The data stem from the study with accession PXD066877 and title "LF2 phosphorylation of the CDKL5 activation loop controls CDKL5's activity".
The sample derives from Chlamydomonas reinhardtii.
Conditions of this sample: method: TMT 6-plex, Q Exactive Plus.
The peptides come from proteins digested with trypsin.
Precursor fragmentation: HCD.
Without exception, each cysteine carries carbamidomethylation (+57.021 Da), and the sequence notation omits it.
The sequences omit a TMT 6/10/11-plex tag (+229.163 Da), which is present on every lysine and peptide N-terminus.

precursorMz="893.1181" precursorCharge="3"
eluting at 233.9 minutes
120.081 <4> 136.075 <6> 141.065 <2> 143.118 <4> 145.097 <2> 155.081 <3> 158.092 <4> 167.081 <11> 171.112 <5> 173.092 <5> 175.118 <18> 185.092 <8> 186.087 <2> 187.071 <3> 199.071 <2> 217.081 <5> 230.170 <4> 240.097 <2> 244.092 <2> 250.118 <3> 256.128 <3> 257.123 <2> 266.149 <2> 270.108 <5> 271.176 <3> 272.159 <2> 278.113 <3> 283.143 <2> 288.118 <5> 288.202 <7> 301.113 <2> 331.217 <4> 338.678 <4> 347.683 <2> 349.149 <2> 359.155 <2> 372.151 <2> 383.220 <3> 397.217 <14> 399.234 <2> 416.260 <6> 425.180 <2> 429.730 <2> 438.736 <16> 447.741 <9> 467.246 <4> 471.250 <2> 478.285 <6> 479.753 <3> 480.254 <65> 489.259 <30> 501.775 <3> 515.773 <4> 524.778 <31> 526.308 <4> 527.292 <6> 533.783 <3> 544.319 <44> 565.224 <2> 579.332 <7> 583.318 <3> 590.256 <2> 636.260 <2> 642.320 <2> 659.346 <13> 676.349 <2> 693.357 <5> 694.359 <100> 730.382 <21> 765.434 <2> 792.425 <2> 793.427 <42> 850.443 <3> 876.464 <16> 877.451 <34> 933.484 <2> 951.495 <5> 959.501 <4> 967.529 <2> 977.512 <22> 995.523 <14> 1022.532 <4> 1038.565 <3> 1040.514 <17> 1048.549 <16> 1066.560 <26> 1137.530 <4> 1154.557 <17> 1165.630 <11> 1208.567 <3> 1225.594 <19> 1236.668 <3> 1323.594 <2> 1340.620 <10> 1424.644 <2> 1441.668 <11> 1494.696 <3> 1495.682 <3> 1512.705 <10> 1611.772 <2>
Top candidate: TFTDVTTAVATDANYFADQQLR, 99%
Mods: only the fixed ones | Theoretical neutral mass: 2676.3234 Da | Mass error: +3.4 ppm | Share of listed intensity explained: 71%
Peak identities: 694.36 b4; 544.32 y4; 793.43 b5; 877.45 y7; 1066.56 b8; 977.51 b7-18; 730.38 y6; 1225.59 y10; 175.12 y1; 1154.56 y9; 1040.51 y8; 1048.55 b8-18; 876.46 b6-18; 995.52 b7; 659.35 y5; 1441.67 y12; 1165.63 b9; 1340.62 y11; 1512.71 y13; 579.33 b3; 288.20 y2; 416.26 y3; 478.29 b2; 527.29 y4-17; 136.08 imm(Y); 173.09 internal TA; 171.11 internal AV; 288.12 internal ATD; 217.08 internal TD; 270.11 internal ATD-18; 230.17 intact tag; 331.22 b1; 120.08 imm(F); 526.31 y4-18; 1137.53 y9-17; 143.12 internal AV-28; 158.09 y1-17; 1236.67 b10; 1208.57 y10-17; 1495.68 y13-17; 155.08 internal TA-18; 1038.57 a8; 187.07 internal DA; 250.12 internal NY-28; 1494.70 y13-18; 278.11 internal NY; 271.18 y2-17; 301.11 internal DAN; 244.09 internal DQ; 765.43 a5; 1611.77 y14; 1323.59 y11-17; 272.16 internal TAV; 1424.64 y12-17; 372.15 internal DQQ; 145.10 internal TA-28; 186.09 internal AN; 399.23 y3-17; 349.15 internal ANY; 359.16 internal ATDA; 676.35 b4-18; 199.07 internal TD-18; 257.12 internal QQ; 642.32 y5-17; 425.18 internal NYF; 967.53 a7